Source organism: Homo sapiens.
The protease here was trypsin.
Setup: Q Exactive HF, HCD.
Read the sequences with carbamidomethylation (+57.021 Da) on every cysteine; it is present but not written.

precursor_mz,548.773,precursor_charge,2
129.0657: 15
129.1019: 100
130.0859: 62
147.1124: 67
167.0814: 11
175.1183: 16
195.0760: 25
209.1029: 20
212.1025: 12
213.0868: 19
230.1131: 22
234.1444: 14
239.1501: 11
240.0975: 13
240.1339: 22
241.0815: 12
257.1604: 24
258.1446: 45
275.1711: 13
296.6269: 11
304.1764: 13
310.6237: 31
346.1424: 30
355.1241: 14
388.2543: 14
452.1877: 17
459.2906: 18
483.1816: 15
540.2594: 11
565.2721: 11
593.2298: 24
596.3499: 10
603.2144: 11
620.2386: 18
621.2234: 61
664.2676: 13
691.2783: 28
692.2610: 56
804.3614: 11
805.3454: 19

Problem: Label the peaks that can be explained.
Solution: [(147.1124, "y1"), (275.1711, "y2"), (388.2543, "y3"), (459.2906, "y4"), (596.3499, "y5"), (129.1019, "y1-H2O"), (130.0859, "y1-NH3"), (257.1604, "y2-H2O"), (258.1446, "y2-NH3"), (240.0975, "b2-H2O"), (241.0815, "b2-NH3"), (355.1241, "b3-NH3"), (483.1816, "b4-H2O"), (620.2386, "b5-H2O"), (621.2234, "b5-NH3"), (310.6237, "b5-H2O++"), (691.2783, "b6-H2O"), (692.2610, "b6-NH3"), (346.1424, "b6-H2O++"), (804.3614, "b7-H2O"), (805.3454, "b7-NH3"), (230.1131, "a2"), (540.2594, "precursor-NH3++"), (209.1029, "int. HA"), (452.1877, "int. NEHA")]

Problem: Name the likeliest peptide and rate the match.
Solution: QENEHALQK (prob. 99%)